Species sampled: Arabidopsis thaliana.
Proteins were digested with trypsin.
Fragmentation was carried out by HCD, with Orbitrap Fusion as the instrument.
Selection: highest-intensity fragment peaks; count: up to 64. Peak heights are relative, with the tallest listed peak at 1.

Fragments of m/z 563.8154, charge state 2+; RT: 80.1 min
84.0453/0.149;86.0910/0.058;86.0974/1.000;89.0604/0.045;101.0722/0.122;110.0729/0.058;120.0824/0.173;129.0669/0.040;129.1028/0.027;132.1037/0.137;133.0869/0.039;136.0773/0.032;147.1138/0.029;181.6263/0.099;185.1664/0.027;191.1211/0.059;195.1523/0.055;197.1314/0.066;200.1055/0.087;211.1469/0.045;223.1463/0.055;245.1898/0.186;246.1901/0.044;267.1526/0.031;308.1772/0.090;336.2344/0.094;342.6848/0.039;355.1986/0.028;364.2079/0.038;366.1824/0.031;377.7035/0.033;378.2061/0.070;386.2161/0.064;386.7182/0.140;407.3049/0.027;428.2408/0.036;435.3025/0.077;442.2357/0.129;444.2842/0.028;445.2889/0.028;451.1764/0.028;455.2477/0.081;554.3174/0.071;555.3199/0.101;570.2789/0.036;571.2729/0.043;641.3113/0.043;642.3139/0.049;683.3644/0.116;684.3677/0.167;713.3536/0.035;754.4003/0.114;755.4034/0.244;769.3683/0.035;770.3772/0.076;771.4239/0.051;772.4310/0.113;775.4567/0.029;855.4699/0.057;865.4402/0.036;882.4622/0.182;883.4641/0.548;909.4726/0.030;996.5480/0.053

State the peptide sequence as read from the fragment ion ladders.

From precursor m/z 563.8154 and charge 2+, the neutral mass comes to 1125.616 Da.

y series, C-terminal residue first, counted from water plus a proton (19.018):
y1 132.1037: +113.0859 = L/I
y2 245.1898: +113.0861 = L/I
y4 444.2842: +199.0944 = a gap, perhaps A + Q
The whole peptide (MH+) lies 682.34 above the last y ion, matching a gap, left open

Beginning at a proton (1.007), read the b ions from the N-terminus:
b(n) 308.1772: +307.1699 = a gap, left open
b(n) 455.2477: +147.0705 = F
b(n) 554.3174: +99.0697 = V
b(n) 683.3644: +129.0470 = E
b(n) 754.4003: +71.0359 = A
b(n) 882.4622: +128.0619 = Q
Spacing between the final b ion and MH+ minus water: 226.15 = maybe L/I + L/I

Result: (307.1699 Da)FVEAQLL, incomplete where a mass is shown. Leu and Ile weigh the same, so both are written L.

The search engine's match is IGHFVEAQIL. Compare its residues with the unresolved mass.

Gap 307.1699 -> IGH (307.164)
Whole peptide: calculated 1125.618 Da, measured 1125.616.

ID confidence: 0.99
Peaks accounted for: 84.0453: E-H2O immonium; 86.0974: L/I immonium; 101.0722: Q immonium; 110.0729: H immonium; 120.0824: F immonium; 132.1037: y_1; 245.1898: y_2; 308.1772: b_3; 377.7035: b_7²⁺; 442.2357: int EAQI; 444.2842: y_4; 455.2477: b_4; 554.3174: b_5; 555.3199: y_5-H2O; 683.3644: b_6; 754.4003: b_7; 865.4402: b_8-NH3; 882.4622: b_8